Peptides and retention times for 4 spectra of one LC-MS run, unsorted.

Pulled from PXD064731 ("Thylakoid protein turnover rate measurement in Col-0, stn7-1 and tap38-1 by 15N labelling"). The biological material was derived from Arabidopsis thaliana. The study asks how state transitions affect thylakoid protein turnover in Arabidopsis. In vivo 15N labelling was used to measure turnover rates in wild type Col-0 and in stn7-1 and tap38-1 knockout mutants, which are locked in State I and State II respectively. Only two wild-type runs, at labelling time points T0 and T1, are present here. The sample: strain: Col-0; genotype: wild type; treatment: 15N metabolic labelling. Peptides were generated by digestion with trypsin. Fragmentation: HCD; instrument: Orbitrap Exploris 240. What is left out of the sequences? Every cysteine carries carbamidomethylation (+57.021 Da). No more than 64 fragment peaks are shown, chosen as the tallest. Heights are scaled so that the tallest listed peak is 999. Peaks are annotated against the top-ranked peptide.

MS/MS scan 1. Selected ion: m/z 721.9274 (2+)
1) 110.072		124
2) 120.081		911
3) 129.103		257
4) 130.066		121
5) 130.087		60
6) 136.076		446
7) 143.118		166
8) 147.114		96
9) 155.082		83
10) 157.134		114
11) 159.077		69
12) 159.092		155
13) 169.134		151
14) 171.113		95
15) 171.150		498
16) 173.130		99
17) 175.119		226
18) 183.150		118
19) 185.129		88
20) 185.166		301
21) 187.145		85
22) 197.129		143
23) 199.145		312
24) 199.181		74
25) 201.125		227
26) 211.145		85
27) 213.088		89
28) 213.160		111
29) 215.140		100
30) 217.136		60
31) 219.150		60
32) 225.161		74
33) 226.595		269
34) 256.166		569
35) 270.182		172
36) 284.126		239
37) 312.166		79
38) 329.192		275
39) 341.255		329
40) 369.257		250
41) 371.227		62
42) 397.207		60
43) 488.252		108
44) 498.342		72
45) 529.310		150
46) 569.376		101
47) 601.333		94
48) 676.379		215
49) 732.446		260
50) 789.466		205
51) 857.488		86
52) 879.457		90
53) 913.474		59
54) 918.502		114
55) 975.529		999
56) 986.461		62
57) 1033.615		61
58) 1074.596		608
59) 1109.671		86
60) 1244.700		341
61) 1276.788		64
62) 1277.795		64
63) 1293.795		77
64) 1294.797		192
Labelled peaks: y1 +R (175.119); y3 +PG (329.192); y5 +SL (529.310); y6 +F (676.379); y7 +L (789.466); y8 +E (918.502); y9 +G (975.529); y10 +V (1074.596); y12 +GL (1244.700); b2 +VV (199.145); b3 +G (256.166); y3-NH3 (312.166); a2 (171.150); GL-CO internal (143.118); PG internal (155.082); GL internal (171.113); SL-CO internal (173.130); LP-CO internal (183.150); LV-CO internal (185.166); SL internal (201.125); LP internal (211.145); LV internal (213.160); VGL internal (270.182); Imm-F (120.081)
Interpretation: VVGLVGELFSLPGR
Estimated confidence: firm
RT: 76.0 min

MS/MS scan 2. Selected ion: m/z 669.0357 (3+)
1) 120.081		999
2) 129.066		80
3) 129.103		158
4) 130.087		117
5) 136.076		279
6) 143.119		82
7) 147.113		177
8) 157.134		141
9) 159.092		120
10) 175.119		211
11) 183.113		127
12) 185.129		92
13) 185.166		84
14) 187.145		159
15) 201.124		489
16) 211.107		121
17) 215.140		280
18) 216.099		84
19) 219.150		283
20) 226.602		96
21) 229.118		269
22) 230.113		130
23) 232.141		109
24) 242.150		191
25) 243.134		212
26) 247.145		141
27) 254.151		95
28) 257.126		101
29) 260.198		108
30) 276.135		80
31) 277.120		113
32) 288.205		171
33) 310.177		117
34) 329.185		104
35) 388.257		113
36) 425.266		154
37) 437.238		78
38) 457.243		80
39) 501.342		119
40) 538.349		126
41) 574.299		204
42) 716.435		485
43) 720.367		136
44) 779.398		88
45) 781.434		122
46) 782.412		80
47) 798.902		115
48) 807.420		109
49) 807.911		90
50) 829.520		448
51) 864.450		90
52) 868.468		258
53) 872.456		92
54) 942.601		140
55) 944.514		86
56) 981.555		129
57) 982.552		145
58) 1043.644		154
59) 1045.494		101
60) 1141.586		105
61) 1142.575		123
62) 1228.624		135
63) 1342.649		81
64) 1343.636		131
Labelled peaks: y1 +K (147.113); y2 +L (260.198); y3 +Q (388.257); y4 +I (501.342); y6 +SQ (716.435); y7 +L (829.520); y8 +L (942.601); y9 +T (1043.644); b2 +EV (229.118); y1-H2O (129.103); y1-NH3 (130.087); b2-H2O (211.107); b3-H2O (310.177); b4-H2O (457.243); b9-H2O (1045.494); a2 (201.124); LSQ internal (329.185); Imm-F (120.081)
Interpretation: EVVFEETQTLLSQIQLK
Estimated confidence: firm
RT: 79.1 min

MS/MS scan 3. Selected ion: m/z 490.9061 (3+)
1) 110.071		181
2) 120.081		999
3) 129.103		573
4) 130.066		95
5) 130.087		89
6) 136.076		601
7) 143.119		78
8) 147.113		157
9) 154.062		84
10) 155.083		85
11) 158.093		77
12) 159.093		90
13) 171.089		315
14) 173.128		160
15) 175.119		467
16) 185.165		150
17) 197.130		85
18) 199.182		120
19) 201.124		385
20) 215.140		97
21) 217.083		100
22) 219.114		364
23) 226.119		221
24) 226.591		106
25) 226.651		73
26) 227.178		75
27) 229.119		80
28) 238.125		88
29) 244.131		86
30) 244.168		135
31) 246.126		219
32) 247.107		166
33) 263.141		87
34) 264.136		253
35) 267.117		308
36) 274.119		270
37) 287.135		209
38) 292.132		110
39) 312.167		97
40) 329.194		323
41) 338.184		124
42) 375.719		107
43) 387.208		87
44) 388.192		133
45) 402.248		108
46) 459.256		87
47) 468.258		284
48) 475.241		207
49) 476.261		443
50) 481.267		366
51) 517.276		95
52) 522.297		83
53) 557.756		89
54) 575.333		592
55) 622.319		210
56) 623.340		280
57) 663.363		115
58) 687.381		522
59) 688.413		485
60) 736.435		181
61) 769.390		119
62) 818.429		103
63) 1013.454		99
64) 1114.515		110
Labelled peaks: y1 +R (175.119); y2 +Y (338.184); y3 +H (475.241); y3++ (238.125); y4 +F (622.319); y5 +F (769.390); y7 +DE (1013.454); y8 +T (1114.515); y8++ (557.756); b2 +KD (244.131); y1-NH3 (158.093); b2-H2O (226.119); Imm-H (110.071); Imm-F (120.081); Imm-Y (136.076)
Interpretation: KDITDEFFHYR
Estimated confidence: firm
RT: 37.5 min

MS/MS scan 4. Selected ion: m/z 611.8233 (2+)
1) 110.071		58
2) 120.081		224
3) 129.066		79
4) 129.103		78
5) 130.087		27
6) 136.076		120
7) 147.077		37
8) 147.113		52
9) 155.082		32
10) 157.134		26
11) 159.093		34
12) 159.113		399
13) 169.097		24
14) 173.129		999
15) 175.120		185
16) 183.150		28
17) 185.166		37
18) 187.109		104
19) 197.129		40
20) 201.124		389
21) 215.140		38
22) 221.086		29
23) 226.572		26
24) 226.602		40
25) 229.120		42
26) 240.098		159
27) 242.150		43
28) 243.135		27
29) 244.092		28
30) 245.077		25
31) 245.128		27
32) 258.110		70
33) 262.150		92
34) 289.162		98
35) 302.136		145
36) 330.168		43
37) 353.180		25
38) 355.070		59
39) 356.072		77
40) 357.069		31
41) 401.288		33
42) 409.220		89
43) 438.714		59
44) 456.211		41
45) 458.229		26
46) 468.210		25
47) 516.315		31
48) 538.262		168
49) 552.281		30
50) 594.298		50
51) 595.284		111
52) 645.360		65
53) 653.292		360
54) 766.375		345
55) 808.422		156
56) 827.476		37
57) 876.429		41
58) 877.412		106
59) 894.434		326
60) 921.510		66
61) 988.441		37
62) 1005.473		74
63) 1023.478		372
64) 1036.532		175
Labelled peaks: y1 +R (175.120); y3 +LI (401.288); y4 +D (516.315); y5 +E (645.360); y6 +Y (808.422); y7 +L (921.510); y8 +D (1036.532); b2 +SV (187.109); b3 +D (302.136); b2-H2O (169.097); a2 (159.113); Imm-Y (136.076)
Interpretation: SVDLYEDLIR
Estimated confidence: firm
RT: 54.6 min